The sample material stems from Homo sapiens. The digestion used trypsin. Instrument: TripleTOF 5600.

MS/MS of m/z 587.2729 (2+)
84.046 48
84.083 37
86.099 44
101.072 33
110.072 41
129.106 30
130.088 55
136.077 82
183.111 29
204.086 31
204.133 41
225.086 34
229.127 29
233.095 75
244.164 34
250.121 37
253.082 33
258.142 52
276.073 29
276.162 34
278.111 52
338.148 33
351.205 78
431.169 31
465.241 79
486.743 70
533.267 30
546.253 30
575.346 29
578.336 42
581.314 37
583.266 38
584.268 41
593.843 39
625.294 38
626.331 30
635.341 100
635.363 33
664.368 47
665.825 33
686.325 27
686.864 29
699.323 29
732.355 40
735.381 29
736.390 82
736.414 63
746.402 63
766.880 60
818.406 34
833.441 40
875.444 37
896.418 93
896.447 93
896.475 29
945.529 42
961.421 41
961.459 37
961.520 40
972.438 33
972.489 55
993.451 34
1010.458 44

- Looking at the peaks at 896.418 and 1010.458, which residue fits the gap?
  That is a gap of 114.040, so it matches asparagine (N) (residue mass 114.043).

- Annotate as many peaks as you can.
  204.133: y2 +GK
351.205: y3 +F
465.241: y4 +N
578.336: y5 +L
635.341: y6 +G
736.390: y7 +T
896.418: y8 +C(cam)
1010.458: y9 +N
278.111: b2 +YN
130.088: y1-NH3
993.451: y9-NH3
250.121: a2
136.077: imm. Y

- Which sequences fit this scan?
  YNC(cam)TGLNFGK
Probability correct: 99%

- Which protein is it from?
  Thioredoxin-related transmembrane protein 2 (TMX2, Q9Y320), residues 184 to 193.